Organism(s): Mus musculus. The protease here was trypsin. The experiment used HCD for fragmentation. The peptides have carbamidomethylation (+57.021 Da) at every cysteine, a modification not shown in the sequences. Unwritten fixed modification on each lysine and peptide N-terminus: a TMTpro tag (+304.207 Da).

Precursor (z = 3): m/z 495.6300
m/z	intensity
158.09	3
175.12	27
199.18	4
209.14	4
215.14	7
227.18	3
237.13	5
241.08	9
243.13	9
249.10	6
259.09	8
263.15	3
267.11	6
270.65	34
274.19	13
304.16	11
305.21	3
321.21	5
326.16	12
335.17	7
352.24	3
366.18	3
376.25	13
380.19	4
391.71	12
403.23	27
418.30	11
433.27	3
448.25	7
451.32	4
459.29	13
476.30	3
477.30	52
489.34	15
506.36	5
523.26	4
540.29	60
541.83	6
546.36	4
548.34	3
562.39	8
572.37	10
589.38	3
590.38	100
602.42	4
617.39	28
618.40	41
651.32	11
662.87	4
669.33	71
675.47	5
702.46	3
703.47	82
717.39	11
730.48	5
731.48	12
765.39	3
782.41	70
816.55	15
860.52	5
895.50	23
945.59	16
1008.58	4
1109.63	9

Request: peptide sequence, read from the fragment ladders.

Given a precursor m/z of 495.6300 and a charge of 3+, the neutral mass equals 1483.868 Da.

y-ion ladder, read starting at the C-terminus, from H2O plus a proton (19.018):
y1 175.12: +156.10 = R
y2 304.16: +129.04 = E
y3 403.23: +99.07 = V
y4 540.29: +137.06 = H
y5 669.33: +129.04 = E
y6 782.41: +113.08 = L/I
y7 895.50: +113.09 = L/I
y8 1008.58: +113.08 = L/I
y9 1109.63: +101.05 = T
The last y ion falls 375.25 short of MH+, which corresponds to A with the terminal +304.21

b series, read from the N-terminus, starting from a proton (1.007):
b1 376.25: +375.24 = A with the terminal +304.21
b2 477.30: +101.05 = T
b3 590.38: +113.08 = L/I
b4 703.47: +113.09 = L/I
b5 816.55: +113.08 = L/I
b6 945.59: +129.04 = E

This spectrum was matched to ATLLLEHVER, which has a computed mass of 1483.868 Da. The ladders do not distinguish L from I.

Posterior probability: 99%
Peak assignments: y1 = 175.12; y2 = 304.16; y3 = 403.23; y4 = 540.29; y4^2+ = 270.65; y5 = 669.33; y5^2+ = 335.17; y6 = 782.41; y6^2+ = 391.71; y7 = 895.50; y7^2+ = 448.25; y8 = 1008.58; y9 = 1109.63; b1 = 376.25; b2 = 477.30; b3 = 590.38; b4 = 703.47; b5 = 816.55; b6 = 945.59; b7^2+ = 541.83; y1-NH3 = 158.09; y4-NH3 = 523.26; y5-H2O = 651.32; y5-H2O^2+ = 326.16; y6-NH3 = 765.39; b2-H2O = 459.29; b3-H2O = 572.37; a3 = 562.39; a4 = 675.47; internal-LL-CO = 199.18; internal-HV-CO = 209.14; internal-TL = 215.14; internal-LL = 227.18; internal-HV = 237.13; internal-LE = 243.13; internal-EH-H2O = 249.10; internal-EH = 267.11; internal-EHV = 366.18; internal-LEH = 380.19; intact tag = 305.21